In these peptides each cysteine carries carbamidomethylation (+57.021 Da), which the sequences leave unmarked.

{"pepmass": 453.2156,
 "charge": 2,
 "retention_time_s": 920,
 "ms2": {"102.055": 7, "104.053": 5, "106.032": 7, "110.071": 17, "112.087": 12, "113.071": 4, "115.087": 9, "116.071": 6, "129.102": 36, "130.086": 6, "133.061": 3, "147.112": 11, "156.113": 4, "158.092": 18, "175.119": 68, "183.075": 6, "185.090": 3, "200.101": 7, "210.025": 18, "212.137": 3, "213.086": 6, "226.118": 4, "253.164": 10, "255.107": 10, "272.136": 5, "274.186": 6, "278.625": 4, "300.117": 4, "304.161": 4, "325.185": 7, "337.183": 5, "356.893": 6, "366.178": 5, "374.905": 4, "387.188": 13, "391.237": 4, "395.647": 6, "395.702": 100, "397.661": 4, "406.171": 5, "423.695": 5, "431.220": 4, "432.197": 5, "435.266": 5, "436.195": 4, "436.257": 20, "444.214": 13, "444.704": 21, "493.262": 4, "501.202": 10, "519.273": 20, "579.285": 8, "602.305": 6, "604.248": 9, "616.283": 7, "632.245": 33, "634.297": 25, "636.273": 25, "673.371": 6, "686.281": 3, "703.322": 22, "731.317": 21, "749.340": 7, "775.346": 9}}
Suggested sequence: DRDNMVR
Match confidence: 99%
Modifications: none
Formula: C34H60N14O13S
Calculated monoisotopic mass: 904.4185 Da
Precursor mass error: -2.0 ppm
Intensity explained: 55%
Bond coverage: 6 of 6
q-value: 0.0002
Protein's organism: Mus musculus
Precursor neutral mass: 904.417 Da
Residues the ladder does not order: none
Interpreted peaks: [(104.053, "imm(M)"), (112.087, "imm(R-NH3)"), (158.092, "y1-NH3"), (175.119, "y1"), (255.107, "b2-NH3"), (272.136, "b2"), (274.186, "y2"), (387.188, "y6-NH3^2"), (395.702, "y6^2"), (444.214, "prec-H2O^2"), (444.704, "prec-NH3^2"), (501.202, "b4"), (519.273, "y4"), (604.248, "a5"), (616.283, "y5-H2O"), (632.245, "b5"), (634.297, "y5"), (703.322, "a6"), (731.317, "b6")]

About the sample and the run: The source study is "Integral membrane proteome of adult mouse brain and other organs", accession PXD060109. The sample originates from Mus musculus. Sample conditions: genotype: wild type; material: forebrain; extract: integral membrane fraction (carbonate-extracted); time: adult. Proteins were cut into peptides with trypsin.